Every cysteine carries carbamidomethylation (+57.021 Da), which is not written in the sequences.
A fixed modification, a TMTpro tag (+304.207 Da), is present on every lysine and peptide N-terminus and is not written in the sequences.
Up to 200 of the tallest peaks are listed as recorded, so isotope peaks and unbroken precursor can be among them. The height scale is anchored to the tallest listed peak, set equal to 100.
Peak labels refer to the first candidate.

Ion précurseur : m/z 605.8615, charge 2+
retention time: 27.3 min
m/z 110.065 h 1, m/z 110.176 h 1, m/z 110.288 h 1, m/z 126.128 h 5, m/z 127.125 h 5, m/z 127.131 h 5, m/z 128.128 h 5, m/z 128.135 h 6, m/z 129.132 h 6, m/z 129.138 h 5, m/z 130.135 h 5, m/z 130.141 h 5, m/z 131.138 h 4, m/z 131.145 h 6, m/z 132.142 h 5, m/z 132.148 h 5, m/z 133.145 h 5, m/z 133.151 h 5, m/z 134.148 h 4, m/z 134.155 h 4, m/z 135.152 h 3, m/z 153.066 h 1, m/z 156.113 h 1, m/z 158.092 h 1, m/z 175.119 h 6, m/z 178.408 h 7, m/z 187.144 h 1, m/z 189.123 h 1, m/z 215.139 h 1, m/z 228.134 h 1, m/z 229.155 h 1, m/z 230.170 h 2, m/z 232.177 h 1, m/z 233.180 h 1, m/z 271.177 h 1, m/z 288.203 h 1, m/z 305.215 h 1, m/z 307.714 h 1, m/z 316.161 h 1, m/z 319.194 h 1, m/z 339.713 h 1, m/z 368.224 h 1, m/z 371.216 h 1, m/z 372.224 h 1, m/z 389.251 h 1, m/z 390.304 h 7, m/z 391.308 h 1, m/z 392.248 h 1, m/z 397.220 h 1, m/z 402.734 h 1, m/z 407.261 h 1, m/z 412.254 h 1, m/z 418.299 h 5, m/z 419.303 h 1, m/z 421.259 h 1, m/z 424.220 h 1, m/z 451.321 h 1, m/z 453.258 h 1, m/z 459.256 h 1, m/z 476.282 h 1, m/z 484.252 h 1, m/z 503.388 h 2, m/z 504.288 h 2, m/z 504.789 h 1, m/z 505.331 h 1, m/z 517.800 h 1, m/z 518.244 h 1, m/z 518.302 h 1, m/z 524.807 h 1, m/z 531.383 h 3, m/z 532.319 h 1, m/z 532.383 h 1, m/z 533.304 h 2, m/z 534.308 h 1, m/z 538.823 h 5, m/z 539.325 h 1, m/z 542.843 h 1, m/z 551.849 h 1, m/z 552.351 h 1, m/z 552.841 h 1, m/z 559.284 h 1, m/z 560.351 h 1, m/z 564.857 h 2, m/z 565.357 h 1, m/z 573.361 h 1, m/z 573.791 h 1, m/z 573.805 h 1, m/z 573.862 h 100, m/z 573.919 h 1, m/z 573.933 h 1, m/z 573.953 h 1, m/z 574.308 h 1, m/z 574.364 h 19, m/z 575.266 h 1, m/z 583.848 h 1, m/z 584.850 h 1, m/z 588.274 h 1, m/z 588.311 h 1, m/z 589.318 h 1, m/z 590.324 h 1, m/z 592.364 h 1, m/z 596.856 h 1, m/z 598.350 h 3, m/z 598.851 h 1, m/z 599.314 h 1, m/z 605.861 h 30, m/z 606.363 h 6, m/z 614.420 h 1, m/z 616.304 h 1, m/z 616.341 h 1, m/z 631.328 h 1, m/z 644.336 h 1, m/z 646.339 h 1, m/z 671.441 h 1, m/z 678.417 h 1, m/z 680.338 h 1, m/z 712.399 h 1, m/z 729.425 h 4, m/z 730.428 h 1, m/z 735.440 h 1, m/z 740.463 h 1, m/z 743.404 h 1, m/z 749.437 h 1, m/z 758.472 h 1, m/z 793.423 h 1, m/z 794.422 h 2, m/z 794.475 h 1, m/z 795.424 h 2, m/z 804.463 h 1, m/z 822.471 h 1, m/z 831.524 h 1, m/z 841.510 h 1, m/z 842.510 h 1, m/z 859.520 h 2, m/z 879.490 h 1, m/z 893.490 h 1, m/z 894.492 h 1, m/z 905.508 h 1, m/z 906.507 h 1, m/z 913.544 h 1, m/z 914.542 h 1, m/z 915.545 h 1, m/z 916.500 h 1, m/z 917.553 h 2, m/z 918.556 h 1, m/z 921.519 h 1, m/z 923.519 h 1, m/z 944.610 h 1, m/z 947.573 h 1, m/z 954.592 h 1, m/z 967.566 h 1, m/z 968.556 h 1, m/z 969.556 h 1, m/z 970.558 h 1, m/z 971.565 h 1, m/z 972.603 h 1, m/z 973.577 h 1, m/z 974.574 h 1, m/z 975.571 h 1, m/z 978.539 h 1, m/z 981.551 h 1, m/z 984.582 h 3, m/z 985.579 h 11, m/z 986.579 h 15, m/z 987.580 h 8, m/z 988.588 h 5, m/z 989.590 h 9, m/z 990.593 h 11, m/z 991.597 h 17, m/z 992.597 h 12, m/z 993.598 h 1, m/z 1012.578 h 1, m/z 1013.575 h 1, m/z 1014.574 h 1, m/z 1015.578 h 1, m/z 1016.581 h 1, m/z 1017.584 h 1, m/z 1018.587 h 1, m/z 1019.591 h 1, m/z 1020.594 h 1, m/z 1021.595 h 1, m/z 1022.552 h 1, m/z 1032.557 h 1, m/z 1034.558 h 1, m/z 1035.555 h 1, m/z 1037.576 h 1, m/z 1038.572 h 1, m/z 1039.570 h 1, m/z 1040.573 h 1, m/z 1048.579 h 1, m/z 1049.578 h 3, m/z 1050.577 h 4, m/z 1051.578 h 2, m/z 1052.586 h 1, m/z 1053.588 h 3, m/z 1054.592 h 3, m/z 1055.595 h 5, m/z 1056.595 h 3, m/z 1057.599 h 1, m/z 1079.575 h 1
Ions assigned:
mz,ion
126.128,reporter ion
127.125,reporter ion
127.131,reporter ion
128.128,reporter ion
128.135,reporter ion
129.132,reporter ion
129.138,reporter ion
130.135,reporter ion
130.141,reporter ion
131.138,reporter ion
131.145,reporter ion
132.142,reporter ion
132.148,reporter ion
133.145,reporter ion
133.151,reporter ion
134.148,reporter ion
134.155,reporter ion
135.152,reporter ion
158.092,y_1-NH3
175.119,y_1
271.177,y_2-NH3
288.203,y_2
305.215,tag ion
372.224,y_3-NH3
389.251,y_3
390.304,a_1
391.308,a_1 iso1
397.220,y_7²⁺
418.299,b_1
419.303,b_1 iso1
459.256,y_4-NH3
476.282,y_4
503.388,a_2
531.383,b_2
532.383,b_2 iso1
533.304,y_5
534.308,y_5 iso1
573.862,precursor-CH4SO²⁺
596.856,precursor-H2O²⁺
605.861,precursor²⁺
606.363,precursor²⁺ iso1
614.420,b_3-CH4SO
616.341,y_6-CH4SO
671.441,b_4-CH4SO
678.417,b_3
680.338,y_6
729.425,y_7-CH4SO
730.428,y_7-CH4SO iso1
735.440,b_4
758.472,b_5-CH4SO
793.423,y_7
794.475,a_5
804.463,b_5-H2O
822.471,b_5
859.520,b_6-CH4SO
905.508,b_6-H2O
906.507,b_6-H2O iso1
923.519,b_6
972.603,b_7-CH4SO
1018.587,b_7-H2O
1019.591,b_7-H2O iso1
1020.594,b_7-H2O iso2
1021.595,b_7-H2O iso3
Rank 1: ILM(+15.99)GSTLR (fairly high, 90%)
Share of listed intensity explained: 56%; Backbone bonds with an ion: 7 of 7; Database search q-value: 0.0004; Measured neutral mass: 1209.708 Da; Residues the ladder does not order: none

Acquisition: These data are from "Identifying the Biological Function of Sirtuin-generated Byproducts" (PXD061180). The sample comes from Homo sapiens. Sample conditions: strain: HCT116; material: cell lysate; extract: soluble fraction after 48-58 °C heat gradient; multiplexed treatments: water control, O-acetyl-ADP-ribose, ADP-ribose, nicotinamide, NAD, AMP (1 mM each). The peptides result from digestion with trypsin. The mass spectrometer used was Orbitrap Fusion Lumos, with HCD as the fragmentation method.